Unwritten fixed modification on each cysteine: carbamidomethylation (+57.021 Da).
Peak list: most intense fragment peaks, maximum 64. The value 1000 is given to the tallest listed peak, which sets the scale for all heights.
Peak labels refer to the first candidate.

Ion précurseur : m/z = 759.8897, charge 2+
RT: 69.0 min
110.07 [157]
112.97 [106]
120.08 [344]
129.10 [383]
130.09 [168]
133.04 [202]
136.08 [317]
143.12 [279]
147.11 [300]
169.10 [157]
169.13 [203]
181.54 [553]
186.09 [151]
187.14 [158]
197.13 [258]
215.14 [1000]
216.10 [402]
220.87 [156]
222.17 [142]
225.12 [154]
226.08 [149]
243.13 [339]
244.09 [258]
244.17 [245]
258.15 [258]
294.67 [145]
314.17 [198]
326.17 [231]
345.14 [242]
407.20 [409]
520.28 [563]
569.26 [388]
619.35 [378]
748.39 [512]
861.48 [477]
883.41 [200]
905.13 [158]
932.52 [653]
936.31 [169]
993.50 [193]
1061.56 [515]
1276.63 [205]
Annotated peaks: 147.11 = y1 +K, 407.20 = y3 +ME, 520.28 = y4 +L, 619.35 = y5 +V, 748.39 = y6 +E, 861.48 = y7 +L, 932.52 = y8 +A, 1061.56 = y9 +E, 1276.63 = y11 +TN, 243.13 = b2 +EL, 129.10 = y1-H2O, 130.09 = y1-NH3, 258.15 = y2-H2O, 225.12 = b2-H2O, 326.17 = b3-H2O, 569.26 = b5-H2O, 883.41 = b8-NH3, 215.14 = a2, 216.10 = int TN, 226.08 = int NE-H2O, 244.09 = int NE, 314.17 = int EAL, 345.14 = int TNE
What it could be:
1. ELTNEALEVLMEK, very high, 99%
Calculated monoisotopic mass: 1517.7647 Da | Explained intensity: 67% | Cleavages seen: 9 of 12 | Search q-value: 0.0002 | From protein: ATP-dependent RNA helicase DHX58 (Dhx58, Q99J87) | Measured neutral mass: 1517.765 Da | Order taken from the database: E1-L2, T3-N4, M11-E12

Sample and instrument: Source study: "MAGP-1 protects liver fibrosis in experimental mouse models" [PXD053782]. Sampled organism(s): Mus musculus. Conditions of this sample: material: liver extracellular matrix scaffold; genotype: wild type (Mfap2+/+ littermate); treatment: carbon tetrachloride (CCl4) injection; time: 8 weeks of CCl4; extract: decellularized insoluble matrix, in-solution digest. Digestion of the proteins employed trypsin. The fragmentation method was HCD, and the measurements were made on LTQ Orbitrap Elite.